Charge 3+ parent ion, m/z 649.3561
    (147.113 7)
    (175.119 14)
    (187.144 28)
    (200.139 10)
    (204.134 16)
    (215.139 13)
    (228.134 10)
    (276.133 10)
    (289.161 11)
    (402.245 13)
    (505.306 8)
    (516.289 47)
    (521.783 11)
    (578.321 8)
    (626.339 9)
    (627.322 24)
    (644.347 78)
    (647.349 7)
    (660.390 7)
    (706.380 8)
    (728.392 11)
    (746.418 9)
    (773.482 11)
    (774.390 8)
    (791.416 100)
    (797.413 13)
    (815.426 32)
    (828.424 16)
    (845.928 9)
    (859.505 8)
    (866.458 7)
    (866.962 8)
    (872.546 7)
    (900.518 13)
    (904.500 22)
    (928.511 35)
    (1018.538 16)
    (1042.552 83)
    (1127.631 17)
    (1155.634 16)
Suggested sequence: TLLRDESLNIFQNLNR
Confidence: confident
Lower-ranked matches: none found
PTMs: none
Mass error: +4.3 ppm
Matched intensity: 82%
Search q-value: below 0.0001
Organism: Mus musculus
Precursor neutral mass: 1945.046 Da
Order not fixed by the main ion series: T1-L2, L3-E6
Annotated peaks:
    (147.113 7) "unknown"
    (175.119 14) "y1"
    (187.144 28) "a2"
    (200.139 10) "internal-LN-28"
    (204.134 16) "unknown"
    (215.139 13) "b2"
    (228.134 10) "internal-LN"
    (276.133 10) "internal-FQ"
    (289.161 11) "y2"
    (402.245 13) "y3"
    (505.306 8) "unknown"
    (516.289 47) "y4"
    (521.783 11) "b9(2+)"
    (578.321 8) "b10(2+)"
    (626.339 9) "unknown"
    (627.322 24) "y5-17"
    (644.347 78) "y5"
    (647.349 7) "unknown"
    (660.390 7) "unknown"
    (706.380 8) "unknown"
    (728.392 11) "b6"
    (746.418 9) "unknown"
    (773.482 11) "unknown"
    (774.390 8) "y6-17"
    (791.416 100) "y6"
    (797.413 13) "b7-18"
    (815.426 32) "b7"
    (828.424 16) "unknown"
    (845.928 9) "unknown"
    (859.505 8) "unknown"
    (866.458 7) "y14(2+)"
    (866.962 8) "y14(2+)+i"
    (872.546 7) "unknown"
    (900.518 13) "a8"
    (904.500 22) "y7"
    (928.511 35) "b8"
    (1018.538 16) "y8"
    (1042.552 83) "b9"
    (1127.631 17) "unknown"
    (1155.634 16) "b10"

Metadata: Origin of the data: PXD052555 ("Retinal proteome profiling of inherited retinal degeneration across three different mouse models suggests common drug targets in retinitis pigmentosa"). Organism of origin: Mus musculus. Retinal proteomes of inherited retinal degeneration mouse models were compared with age- and sex-matched wild-type mice to find shared disease pathways and possible drug targets in retinitis pigmentosa. This set holds the rd10 cohort reared in darkness to postnatal day 28, then moved to cyclic light and sampled at postnatal day 38, with 6 rd10 and 6 wild-type retinas analysed by data-dependent acquisition. The sample: material: retina; genotype: wild type; health: healthy; time: postnatal day 38; setting: dark rearing to postnatal day 28, then cyclic light rearing for 9 days; sex: female. The digesting enzyme was trypsin. Acquisition details: instrument Q Exactive, fragmentation HCD.